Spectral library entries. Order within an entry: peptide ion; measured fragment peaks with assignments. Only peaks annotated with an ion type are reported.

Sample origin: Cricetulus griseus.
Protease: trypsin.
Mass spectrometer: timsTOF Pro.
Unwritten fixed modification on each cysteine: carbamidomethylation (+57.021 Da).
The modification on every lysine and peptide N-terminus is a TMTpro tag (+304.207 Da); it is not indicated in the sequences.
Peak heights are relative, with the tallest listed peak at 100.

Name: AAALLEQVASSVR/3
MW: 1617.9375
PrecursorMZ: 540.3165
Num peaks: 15
158.094 7 y1-NH3
175.120 28 y1
257.157 100 y2-NH3
361.222 7 y3
371.191 14 int LEQ
376.251 24 b1
419.300 9 a2
447.289 31 b2
490.331 6 a3
518.324 79 b3
603.411 10 a4
631.407 71 b4
744.482 15 b5
746.414 24 y7
875.451 10 y8
Confidence in the match: high